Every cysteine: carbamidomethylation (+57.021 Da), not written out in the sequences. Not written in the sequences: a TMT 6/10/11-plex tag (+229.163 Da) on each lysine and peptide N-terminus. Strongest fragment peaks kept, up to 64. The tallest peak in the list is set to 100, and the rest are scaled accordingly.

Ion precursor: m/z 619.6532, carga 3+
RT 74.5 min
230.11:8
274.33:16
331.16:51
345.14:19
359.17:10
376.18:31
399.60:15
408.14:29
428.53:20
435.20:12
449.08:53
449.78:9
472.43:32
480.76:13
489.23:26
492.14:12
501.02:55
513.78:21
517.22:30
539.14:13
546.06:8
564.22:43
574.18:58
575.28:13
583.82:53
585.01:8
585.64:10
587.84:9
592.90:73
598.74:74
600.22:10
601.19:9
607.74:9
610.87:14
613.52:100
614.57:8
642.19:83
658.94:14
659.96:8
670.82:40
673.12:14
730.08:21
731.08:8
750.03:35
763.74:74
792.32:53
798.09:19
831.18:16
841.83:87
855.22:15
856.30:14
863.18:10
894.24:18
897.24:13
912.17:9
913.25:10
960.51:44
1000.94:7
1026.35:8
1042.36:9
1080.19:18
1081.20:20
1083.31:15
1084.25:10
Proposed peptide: EPGGGGGGVETGVGWGVR
Assignment confidence: 99%
Molecular formula: C77[13C]4H126N23[15N]O26; Matched intensity: 59%; Cleavages seen: 10 of 17; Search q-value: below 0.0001; Protein match: MKIAA1232 protein (Dlg3, Q80TH1); Precursor neutral mass: 1855.938 Da
Peaks accounted for: 274.33 [y2]; 331.16 [y3]; 359.17 [b1]; 449.08 [b9^2]; 480.76 [y9^2]; 513.78 [b10^2]; 517.22 [y4]; 564.22 [b11^2]; 574.18 [y5]; 575.28 [y5 isotope]; 583.82 [b12-H2O^2]; 592.90 [b12^2]; 613.52 [parent-H2O^3]; 642.19 [b13^2]; 670.82 [b14^2]; 673.12 [y15^2 or y6]; 750.03 [y17^2]; 763.74 [b15^2]; 792.32 [b16^2]; 841.83 [b17^2]; 897.24 [b9]; 960.51 [y9]; 1026.35 [b10]

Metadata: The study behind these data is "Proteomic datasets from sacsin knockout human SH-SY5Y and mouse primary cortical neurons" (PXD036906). The sample under study is from Mus musculus. Proteolytic enzyme: trypsin. Fragmentation by CID. The fragment scans are low resolution (about ±0.5 m/z).